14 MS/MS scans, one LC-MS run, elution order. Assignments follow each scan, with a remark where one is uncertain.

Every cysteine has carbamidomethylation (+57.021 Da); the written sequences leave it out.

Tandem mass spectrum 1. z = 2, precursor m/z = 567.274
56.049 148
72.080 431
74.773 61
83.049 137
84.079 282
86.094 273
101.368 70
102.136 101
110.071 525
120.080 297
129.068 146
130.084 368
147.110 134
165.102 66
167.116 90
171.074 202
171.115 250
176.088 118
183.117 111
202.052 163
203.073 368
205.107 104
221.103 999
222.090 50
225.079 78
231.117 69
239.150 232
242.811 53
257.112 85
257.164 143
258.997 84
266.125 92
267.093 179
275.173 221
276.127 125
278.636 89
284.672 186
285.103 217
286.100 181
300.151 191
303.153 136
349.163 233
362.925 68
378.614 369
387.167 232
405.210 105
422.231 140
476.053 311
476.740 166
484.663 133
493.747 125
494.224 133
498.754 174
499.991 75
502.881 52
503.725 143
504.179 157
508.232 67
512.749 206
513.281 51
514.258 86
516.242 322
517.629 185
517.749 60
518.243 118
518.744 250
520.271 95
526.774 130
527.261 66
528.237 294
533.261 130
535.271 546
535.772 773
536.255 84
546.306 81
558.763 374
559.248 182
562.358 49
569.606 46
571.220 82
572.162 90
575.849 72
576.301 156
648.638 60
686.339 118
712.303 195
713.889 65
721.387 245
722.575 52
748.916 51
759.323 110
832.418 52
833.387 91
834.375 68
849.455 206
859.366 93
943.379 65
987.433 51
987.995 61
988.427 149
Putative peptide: M[Oxidation]HQGIEFQK
Confidence in the match: 99%
Calculated mass: 1132.5335 Da
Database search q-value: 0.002
Source protein: PHA granule-associated protein PhaP (phaP, I3R9Z2)
Measured neutral mass: 1132.533 Da
Order taken from the database: G4-E6
What each peak is: 275.17: y2, 422.23: y3, 721.39: y6, 849.46: y7, 493.75: y8^2, 285.10: b2, 712.30: b6, 859.37: b7, 987.43: b8, 494.22: b8^2, 130.08: y1-NH3, 405.21: y3-NH3, 832.42: y7-NH3, 221.10: b2-CH4SO, 267.09: b2-H2O, 349.16: b3-CH4SO, 535.27: precursor-CH4SO^2, 558.76: precursor-NH3^2, 86.09: immonium L/I, 110.07: immonium H, 120.08: immonium F

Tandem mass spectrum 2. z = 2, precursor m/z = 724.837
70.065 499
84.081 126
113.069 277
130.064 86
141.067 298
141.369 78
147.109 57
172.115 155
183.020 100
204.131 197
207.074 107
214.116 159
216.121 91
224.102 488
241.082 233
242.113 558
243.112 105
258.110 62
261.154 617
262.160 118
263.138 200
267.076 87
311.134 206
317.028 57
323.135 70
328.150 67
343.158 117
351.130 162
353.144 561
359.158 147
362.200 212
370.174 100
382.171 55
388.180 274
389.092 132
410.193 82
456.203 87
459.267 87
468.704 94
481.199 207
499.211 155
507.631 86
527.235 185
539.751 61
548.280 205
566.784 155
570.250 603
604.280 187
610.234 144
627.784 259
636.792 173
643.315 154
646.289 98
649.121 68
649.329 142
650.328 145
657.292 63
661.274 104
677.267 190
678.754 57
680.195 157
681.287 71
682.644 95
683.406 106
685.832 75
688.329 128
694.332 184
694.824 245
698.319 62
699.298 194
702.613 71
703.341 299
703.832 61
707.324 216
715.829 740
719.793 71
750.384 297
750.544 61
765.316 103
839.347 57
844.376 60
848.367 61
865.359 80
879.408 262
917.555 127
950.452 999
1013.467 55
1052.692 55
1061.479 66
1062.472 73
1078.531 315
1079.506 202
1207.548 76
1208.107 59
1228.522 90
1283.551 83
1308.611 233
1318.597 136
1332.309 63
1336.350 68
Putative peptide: [Carbamyl]-PTEQAETTWTGGK
Confidence in the match: 80%
Alternative assignments: other 20%
Measured neutral mass: 1447.659 Da
What each peak is: 204.13: y2, 261.15: y3, 362.20: y4, 548.28: y5, 649.33: y6, 750.38: y7, 879.41: y8, 950.45: y9, 1078.53: y10, 1207.55: y11, 604.28: y11^2, 1308.61: y12, 141.07: b1, 242.11: b2, 499.21: b4, 570.25: b5, 699.30: b6, 1061.48: y10-NH3, 646.29: y12-NH3^2, 224.10: b2-H2O, 353.14: b3-H2O, 481.20: b4-H2O, 681.29: b6-H2O, 1228.52: b11-NH3, 113.07: a1, 214.12: a2, 343.16: a3, 715.83: precursor-H2O^2, 70.07: immonium P, 84.08: immonium K-NH3

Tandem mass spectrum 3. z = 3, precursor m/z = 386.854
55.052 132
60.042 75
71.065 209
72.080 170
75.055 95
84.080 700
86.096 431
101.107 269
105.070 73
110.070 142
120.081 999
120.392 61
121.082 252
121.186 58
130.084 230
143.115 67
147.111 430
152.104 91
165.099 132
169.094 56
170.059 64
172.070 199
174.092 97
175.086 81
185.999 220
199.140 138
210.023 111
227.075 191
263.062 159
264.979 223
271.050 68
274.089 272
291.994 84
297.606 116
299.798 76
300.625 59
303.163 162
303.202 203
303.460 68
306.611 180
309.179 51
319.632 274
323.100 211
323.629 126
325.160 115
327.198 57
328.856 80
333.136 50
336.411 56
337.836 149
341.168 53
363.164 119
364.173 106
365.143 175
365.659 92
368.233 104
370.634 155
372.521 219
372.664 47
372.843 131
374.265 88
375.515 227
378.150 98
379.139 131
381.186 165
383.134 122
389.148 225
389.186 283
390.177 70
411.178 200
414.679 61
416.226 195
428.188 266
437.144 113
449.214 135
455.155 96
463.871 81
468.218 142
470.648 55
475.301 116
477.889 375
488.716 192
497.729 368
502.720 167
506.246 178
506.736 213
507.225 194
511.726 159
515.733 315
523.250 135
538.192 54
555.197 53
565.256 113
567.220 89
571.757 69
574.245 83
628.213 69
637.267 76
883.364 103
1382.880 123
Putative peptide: no peptide assigned
Measured neutral mass: 1157.540 Da

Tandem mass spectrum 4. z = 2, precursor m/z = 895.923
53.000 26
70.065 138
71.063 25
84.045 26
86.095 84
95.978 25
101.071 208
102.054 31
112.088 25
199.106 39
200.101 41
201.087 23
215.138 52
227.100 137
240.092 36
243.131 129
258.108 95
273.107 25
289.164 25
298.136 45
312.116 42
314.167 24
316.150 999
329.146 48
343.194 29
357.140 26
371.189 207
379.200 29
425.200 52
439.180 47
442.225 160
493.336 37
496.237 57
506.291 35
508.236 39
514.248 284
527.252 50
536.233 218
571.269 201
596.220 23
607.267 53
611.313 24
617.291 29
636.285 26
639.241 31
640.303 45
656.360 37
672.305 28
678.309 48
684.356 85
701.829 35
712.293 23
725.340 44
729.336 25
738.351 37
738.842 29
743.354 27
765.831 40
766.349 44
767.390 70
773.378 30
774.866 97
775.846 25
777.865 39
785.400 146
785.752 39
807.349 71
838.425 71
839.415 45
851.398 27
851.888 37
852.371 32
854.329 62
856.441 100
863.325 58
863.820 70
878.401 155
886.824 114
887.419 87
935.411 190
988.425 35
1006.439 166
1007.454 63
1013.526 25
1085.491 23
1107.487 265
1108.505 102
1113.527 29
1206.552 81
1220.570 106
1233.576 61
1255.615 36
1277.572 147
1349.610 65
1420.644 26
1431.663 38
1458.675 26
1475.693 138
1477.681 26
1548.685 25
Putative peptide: no reliable match
Measured neutral mass: 1789.831 Da

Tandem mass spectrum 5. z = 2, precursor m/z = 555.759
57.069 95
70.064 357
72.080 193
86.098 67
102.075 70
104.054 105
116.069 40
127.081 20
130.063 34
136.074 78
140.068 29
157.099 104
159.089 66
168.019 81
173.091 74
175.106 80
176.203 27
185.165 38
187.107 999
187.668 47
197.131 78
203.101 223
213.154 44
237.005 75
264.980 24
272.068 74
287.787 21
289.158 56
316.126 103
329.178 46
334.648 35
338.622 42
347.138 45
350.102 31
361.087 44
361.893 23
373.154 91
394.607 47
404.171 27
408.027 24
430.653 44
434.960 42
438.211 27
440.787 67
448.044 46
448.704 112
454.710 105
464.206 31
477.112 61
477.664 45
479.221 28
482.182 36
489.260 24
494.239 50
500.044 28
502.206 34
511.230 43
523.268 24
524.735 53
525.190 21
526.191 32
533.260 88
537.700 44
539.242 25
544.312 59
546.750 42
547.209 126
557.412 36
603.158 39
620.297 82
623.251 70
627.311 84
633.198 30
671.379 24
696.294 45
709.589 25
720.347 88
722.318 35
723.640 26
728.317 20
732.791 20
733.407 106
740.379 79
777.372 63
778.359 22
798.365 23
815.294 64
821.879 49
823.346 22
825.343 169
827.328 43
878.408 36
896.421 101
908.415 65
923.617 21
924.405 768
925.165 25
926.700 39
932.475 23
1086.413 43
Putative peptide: TTMGPSVEVPA plus a sodium ion in place of a proton (+21.982 Da), site not determined
Confidence in the match: 90%
Source protein: Large ribosomal subunit protein uL1 (rpl1P, I3R885)
Measured neutral mass: 1109.503 Da
What each peak is: 187.11: y2, 720.35: y7, 777.37: y8, 908.42: y9, 203.10: b2, 825.34: b8, 924.41: b9, 316.13: b3-H2O, 373.15: b4-H2O, 175.11: a2, 546.75: precursor-H2O^2, 70.06: immonium P, 72.08: immonium V, 104.05: immonium M

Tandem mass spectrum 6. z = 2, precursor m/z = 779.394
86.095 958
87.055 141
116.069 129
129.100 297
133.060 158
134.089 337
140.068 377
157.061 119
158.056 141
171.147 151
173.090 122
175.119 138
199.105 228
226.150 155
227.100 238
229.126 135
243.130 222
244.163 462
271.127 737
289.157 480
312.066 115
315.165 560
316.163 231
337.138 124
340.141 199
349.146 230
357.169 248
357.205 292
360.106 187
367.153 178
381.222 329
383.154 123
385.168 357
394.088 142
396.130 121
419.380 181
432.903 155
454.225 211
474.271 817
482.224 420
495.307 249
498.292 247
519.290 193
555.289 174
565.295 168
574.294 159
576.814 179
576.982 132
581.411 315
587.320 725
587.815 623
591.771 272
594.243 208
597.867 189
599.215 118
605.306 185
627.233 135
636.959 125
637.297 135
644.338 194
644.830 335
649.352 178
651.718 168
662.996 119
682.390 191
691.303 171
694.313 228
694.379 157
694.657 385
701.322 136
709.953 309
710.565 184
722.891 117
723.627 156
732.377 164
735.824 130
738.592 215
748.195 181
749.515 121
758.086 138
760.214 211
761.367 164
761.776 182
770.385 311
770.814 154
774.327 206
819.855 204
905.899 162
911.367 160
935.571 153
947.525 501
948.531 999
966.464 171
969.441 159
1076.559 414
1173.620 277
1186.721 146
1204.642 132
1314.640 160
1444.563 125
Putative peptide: [Formyl]-EINPEPQLDIHPK
Confidence in the match: 75%
Alternative assignments: other 25%
Measured neutral mass: 1556.773 Da
What each peak is: 244.16: y2, 381.22: y3, 947.53: y8, 474.27: y8^2, 1076.56: y9, 1173.62: y10, 587.32: y10^2, 644.34: y11^2, 271.13: b2, 385.17: b3, 482.22: b4, 1314.64: b11, 129.10: y1-H2O, 367.15: b3-H2O, 594.24: b5-NH3, 691.30: b6-NH3, 243.13: a2, 357.17: a3, 454.23: a4, 770.39: precursor-H2O^2, 565.30: internal PEPQL, 86.10: immonium L/I, 87.06: immonium N

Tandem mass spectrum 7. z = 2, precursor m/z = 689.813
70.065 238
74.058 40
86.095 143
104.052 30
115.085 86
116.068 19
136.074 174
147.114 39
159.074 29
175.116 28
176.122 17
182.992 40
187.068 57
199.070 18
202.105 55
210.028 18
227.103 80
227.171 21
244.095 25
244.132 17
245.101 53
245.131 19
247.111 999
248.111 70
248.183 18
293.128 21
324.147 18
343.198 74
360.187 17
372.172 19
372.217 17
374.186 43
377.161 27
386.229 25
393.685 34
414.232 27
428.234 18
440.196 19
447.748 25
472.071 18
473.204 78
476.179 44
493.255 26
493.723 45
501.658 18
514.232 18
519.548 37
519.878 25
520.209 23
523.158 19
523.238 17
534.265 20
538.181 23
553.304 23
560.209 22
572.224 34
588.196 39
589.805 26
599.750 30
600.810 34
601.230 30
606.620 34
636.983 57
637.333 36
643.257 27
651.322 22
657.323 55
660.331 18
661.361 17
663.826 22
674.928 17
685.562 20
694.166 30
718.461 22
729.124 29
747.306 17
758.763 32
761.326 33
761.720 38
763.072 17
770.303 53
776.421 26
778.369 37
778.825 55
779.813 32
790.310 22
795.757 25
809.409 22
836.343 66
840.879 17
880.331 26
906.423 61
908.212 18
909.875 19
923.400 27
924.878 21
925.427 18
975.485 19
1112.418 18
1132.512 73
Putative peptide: AATVAETDFPEPM
Confidence in the match: 98%
Calculated mass: 1377.6122 Da
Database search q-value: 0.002
Source protein: (2Fe-2S)-binding protein (fdx, I3R5R2)
Measured neutral mass: 1377.611 Da
Order taken from the database: A1-T3, T7-F9, P10-E11, P12-M13
What each peak is: 247.11: y2, 473.20: y4, 836.34: y7, 244.13: b3, 343.20: b4, 414.23: b5, 906.42: b9, 1132.51: b11, 115.09: a2, 70.07: immonium P, 104.05: immonium M

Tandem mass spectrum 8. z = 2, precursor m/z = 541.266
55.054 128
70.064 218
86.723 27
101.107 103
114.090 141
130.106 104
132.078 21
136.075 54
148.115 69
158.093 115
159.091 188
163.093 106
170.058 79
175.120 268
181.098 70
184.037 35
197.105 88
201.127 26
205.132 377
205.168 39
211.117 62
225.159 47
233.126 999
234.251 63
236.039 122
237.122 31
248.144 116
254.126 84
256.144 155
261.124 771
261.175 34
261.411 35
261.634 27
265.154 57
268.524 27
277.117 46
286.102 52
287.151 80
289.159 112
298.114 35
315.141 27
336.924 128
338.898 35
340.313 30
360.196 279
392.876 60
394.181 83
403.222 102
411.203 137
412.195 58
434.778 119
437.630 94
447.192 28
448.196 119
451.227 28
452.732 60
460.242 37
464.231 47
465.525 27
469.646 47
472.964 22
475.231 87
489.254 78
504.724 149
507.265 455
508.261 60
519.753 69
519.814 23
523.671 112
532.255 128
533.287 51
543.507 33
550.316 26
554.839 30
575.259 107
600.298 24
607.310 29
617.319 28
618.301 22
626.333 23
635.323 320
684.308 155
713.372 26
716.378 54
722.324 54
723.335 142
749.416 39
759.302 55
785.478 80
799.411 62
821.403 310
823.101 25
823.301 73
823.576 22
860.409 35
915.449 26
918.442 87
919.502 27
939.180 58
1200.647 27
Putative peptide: [Delta:H(2)C(2)]-YAWQFAGGR
Confidence in the match: 75%
Alternative assignments: other 25%
Measured neutral mass: 1080.517 Da
What each peak is: 175.12: y1, 289.16: y3, 360.20: y4, 507.27: y5, 635.32: y6, 821.40: y7, 411.20: y7^2, 261.12: b2, 575.26: b4, 722.32: b5, 158.09: y1-NH3, 618.30: y6-NH3, 233.13: a2, 532.26: precursor-H2O^2, 287.15: internal WQ-CO, 315.14: internal WQ, 136.08: immonium Y, 159.09: immonium W

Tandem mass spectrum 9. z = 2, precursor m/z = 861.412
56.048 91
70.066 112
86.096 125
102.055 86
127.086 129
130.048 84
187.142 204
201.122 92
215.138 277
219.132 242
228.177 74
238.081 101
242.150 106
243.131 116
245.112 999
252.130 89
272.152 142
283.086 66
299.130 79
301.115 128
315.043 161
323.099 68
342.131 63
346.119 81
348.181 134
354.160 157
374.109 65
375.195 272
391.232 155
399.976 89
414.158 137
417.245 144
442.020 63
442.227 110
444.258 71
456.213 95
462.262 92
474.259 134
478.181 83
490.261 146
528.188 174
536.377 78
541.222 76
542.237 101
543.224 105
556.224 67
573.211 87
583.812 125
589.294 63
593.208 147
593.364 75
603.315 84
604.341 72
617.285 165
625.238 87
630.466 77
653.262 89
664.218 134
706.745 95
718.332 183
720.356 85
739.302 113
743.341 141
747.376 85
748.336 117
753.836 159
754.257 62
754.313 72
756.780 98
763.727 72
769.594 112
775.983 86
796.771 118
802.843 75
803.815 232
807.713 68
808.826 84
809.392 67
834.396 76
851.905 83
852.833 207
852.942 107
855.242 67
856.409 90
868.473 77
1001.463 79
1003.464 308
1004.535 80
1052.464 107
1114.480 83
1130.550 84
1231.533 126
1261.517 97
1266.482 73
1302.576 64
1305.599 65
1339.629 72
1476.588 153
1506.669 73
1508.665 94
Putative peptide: no reliable match
Measured neutral mass: 1720.809 Da

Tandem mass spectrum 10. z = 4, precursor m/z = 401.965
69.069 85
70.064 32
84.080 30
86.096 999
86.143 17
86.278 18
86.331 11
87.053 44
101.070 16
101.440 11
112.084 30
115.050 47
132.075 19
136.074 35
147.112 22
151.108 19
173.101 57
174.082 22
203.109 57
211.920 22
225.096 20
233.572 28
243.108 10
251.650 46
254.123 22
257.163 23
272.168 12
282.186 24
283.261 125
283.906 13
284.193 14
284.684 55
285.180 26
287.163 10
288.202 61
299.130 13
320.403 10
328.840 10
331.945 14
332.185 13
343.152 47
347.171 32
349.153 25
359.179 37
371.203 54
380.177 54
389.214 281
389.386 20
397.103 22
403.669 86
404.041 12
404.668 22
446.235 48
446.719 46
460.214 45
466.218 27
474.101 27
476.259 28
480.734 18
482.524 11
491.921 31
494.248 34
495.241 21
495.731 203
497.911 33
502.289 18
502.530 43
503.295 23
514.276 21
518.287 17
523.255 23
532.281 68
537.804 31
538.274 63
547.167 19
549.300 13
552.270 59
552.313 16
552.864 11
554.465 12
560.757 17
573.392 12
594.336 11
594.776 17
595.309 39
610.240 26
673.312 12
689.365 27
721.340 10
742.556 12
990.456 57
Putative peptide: LNSLNPELAILGGQK + a calcium ion in place of two protons (+37.947 Da) (site open)
Confidence in the match: 40%
Alternative assignments: other 60%
Measured neutral mass: 1603.831 Da
What each peak is: 147.11: y1, 389.21: y4, 502.29: y5, 251.65: y5^2, 532.28: y10^2, 689.37: y13^2, 990.46: b9, 371.20: y4-H2O, 243.11: internal GGQ, 70.06: immonium P, 84.08: immonium K-NH3, 86.10: immonium L/I, 101.07: immonium Q

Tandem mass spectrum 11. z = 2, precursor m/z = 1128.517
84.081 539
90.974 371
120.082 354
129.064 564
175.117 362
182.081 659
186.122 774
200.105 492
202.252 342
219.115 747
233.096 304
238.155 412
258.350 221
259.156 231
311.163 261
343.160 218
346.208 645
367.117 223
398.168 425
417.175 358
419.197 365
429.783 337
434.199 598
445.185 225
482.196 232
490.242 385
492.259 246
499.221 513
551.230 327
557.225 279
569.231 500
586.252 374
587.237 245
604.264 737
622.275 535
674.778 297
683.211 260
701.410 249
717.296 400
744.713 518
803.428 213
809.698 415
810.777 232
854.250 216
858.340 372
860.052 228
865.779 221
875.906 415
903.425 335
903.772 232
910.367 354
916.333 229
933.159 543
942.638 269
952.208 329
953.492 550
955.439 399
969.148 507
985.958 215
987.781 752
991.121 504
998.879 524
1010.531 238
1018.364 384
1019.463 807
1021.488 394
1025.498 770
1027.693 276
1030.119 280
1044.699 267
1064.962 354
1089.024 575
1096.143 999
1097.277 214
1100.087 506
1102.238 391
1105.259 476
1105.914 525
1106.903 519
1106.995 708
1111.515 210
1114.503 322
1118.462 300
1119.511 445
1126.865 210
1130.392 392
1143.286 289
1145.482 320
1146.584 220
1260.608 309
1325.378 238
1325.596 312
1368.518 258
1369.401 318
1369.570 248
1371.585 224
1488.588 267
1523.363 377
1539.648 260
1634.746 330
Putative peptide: no reliable match
Measured neutral mass: 2255.019 Da

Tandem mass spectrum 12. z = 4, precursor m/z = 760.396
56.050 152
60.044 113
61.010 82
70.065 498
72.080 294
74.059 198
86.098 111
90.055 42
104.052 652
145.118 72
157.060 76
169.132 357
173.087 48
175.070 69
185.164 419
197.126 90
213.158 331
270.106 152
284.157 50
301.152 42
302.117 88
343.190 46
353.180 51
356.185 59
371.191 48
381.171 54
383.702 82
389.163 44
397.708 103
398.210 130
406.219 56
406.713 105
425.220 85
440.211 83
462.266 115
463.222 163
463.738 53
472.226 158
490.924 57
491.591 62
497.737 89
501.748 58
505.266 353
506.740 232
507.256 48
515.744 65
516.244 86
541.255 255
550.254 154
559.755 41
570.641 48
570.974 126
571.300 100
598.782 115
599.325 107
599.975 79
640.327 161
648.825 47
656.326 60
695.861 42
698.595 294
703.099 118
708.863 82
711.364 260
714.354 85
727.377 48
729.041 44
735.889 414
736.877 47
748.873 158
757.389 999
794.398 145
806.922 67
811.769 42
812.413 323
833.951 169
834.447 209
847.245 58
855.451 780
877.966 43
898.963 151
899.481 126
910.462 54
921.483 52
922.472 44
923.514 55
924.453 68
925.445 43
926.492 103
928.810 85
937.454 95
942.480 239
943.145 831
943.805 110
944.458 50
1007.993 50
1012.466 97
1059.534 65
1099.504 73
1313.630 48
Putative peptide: LVPPGSTTVATMSSPVPGDFK[Carbamyl]LVDHSLSR
Confidence in the match: 55%
Alternative assignments: other 45%
Measured neutral mass: 3037.555 Da
What each peak is: 462.27: y4, 599.33: y5, 714.35: y6, 926.49: y8, 708.86: y12^2, 757.39: y13^2, 505.27: y13^3, 806.92: y14^2, 855.45: y15^2, 570.64: y15^3, 898.96: y16^2, 942.48: y17^2, 1007.99: y18^2, 910.46: y26^3, 213.16: b2, 923.51: b10, 398.21: y7-H2O^2, 748.87: y13-NH3^2, 185.16: a2, 157.06: internal SS-H2O, 169.13: internal VP-CO, 175.07: internal SS, 197.13: internal VP, 270.11: internal PGD, 284.16: internal SPV, 371.19: internal SSPV, 440.21: internal PPGST, 60.04: immonium S, 70.07: immonium P, 72.08: immonium V, 74.06: immonium T, 86.10: immonium L/I, 104.05: immonium M

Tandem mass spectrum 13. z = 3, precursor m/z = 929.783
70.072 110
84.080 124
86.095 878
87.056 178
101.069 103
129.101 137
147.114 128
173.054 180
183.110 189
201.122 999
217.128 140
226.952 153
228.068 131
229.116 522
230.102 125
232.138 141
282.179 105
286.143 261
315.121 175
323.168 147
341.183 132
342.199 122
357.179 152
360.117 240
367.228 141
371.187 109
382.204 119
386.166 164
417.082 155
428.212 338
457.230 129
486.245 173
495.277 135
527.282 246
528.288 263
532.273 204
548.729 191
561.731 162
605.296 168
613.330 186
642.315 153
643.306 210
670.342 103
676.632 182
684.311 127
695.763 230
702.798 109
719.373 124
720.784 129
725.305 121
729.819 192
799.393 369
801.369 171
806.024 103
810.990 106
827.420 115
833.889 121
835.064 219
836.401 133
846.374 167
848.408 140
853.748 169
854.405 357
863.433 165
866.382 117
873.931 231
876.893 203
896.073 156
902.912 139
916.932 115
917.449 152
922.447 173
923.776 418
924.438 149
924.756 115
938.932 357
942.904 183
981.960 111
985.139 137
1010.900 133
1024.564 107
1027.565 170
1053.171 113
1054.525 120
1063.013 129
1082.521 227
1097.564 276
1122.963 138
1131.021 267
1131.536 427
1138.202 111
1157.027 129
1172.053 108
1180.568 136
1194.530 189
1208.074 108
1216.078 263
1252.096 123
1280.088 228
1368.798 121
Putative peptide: DLGAAVDALEEDEVIQNALGEHVTEK and a sodium ion in place of a proton (+21.982 Da), position not fixed by the fragments
Confidence in the match: 40%
Alternative assignments: other 60%
Measured neutral mass: 2786.327 Da
What each peak is: 147.11: y1, 613.33: y5, 799.39: y7, 1097.56: y10, 916.93: y16^2, 1131.02: y20^2, 1180.57: y21^2, 1216.08: y22^2, 1280.09: y24^2, 853.75: y24^3, 229.12: b2, 286.14: b3, 357.18: b4, 428.21: b5, 527.28: b6, 642.32: b7, 129.10: y1-H2O, 1172.05: y21-NH3^2, 201.12: a2, 923.78: precursor-H2O^3, 342.20: internal EVI, 457.23: internal DEVI, 84.08: immonium K-NH3, 86.10: immonium L/I, 87.06: immonium N

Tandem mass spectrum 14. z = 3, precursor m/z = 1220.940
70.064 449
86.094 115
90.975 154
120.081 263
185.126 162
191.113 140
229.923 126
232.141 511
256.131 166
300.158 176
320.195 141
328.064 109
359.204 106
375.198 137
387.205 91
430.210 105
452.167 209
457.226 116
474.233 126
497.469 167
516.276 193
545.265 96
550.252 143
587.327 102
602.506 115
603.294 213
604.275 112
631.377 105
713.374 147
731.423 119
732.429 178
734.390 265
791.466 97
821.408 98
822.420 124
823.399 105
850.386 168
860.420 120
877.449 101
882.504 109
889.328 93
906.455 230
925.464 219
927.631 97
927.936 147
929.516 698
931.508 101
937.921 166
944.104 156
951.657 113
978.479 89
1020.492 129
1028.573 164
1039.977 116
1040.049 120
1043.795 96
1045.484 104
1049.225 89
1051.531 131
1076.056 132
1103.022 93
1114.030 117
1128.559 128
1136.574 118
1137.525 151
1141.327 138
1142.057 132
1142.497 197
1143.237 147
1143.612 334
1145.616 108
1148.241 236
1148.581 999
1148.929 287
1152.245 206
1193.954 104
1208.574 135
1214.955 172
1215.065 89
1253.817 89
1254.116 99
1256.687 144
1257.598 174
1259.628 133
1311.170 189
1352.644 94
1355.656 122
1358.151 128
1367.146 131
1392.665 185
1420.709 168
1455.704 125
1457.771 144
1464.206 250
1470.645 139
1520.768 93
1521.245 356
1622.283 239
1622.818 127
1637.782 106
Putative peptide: FAPASFISGYLNTDVDLGEALSNLDVPTTLVWGR, carrying a sodium ion in place of a proton (+21.982 Da) at an undetermined site
Confidence in the match: 40%
Alternative assignments: other 60%
Measured neutral mass: 3659.798 Da
What each peak is: 232.14: y2, 731.42: y6, 929.52: y8, 1028.57: y9, 1143.61: y10, 1256.69: y11, 1457.77: y13, 925.46: y17^2, 1254.12: y23^2, 1420.71: y26^2, 1464.21: y27^2, 1520.77: y28^2, 1148.24: y32^3, 387.21: b4, 474.23: b5, 734.39: b7, 821.41: b8, 1455.70: y27-NH3^2, 603.29: b6-H2O, 860.42: b9-H2O, 1136.57: b11-H2O, 1352.64: b13-NH3, 359.20: a4, 1214.96: precursor-H2O^3, 516.28: internal PASFI, 70.06: immonium P, 86.09: immonium L/I, 120.08: immonium F

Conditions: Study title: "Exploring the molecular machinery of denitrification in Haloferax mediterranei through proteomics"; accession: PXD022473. The sample analysed here came from Haloferax mediterranei ATCC 33500. Sample details: strain: R-4 (ATCC 33500); material: membrane fraction (detergent micelles); genotype: wild type; treatment: anaerobic with 50 mM nitrate (denitrifying); time: 6 days anaerobic incubation; medium: 20% salt water with 0.5% yeast extract; extract: Triton X-100 solubilised membrane proteins; method: reversed-phase peptide LC, positive ESI QTOF, Auto MS/MS. Digest: trypsin. For these spectra the fragmentation method was CID.